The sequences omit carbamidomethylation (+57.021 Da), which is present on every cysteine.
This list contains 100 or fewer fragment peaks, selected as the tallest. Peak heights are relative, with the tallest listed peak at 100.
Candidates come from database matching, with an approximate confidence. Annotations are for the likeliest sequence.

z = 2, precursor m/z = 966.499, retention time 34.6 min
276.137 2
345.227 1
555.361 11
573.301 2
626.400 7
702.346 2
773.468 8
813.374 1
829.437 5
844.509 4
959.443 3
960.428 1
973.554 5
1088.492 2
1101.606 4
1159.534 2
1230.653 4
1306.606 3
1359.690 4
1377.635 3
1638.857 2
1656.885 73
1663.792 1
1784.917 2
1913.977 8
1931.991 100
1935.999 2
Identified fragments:
| m/z | ion |
|---|---|
| 276.137 | b2 |
| 345.227 | y3 |
| 555.361 | y5 |
| 573.301 | b5 |
| 626.400 | y6 |
| 702.346 | b6 |
| 773.468 | y7 |
| 813.374 | b7-18 |
| 844.509 | y8 |
| 959.443 | b8 |
| 973.554 | y9 |
| 1088.492 | b9 |
| 1101.606 | y10 |
| 1159.534 | b10 |
| 1230.653 | y11 |
| 1306.606 | b11 |
| 1359.690 | y12 |
| 1377.635 | b12 |
| 1638.857 | y15-18 |
| 1656.885 | y15 |
| 1784.917 | y16 |
| 1931.991 | p |
Top hit: FQPTVEEQEAFAPILGR
Confidence in the match: very strong
Alternatives: none
Modifications: none | Intensity explained: 93% | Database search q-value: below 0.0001 | Order not shown by the fragments: P3-V5, P13-I14, L15-R17

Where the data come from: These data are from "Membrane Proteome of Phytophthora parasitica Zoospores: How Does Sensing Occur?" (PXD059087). Organism(s): Phytophthora nicotianae. Flagella and cell bodies separated, membrane proteins enriched (Mem-PER kit), SDS-PAGE gel bands trypsin-digested, C18 desalted; nanoElute C18 Aurora column, timsTOF Pro, positive DDA-PASEF, PEAKS label-free quantification. Sample conditions: material: zoospore flagella membrane fraction; time: zoospore stage; medium: V8 liquid medium, then 2% water agar for 7 days, zoospores released in water; extract: membrane-enriched (Mem-PER), SDS-PAGE gel band in-gel tryptic digest. Enzyme: trypsin. Mass spectrometer: timsTOF Pro.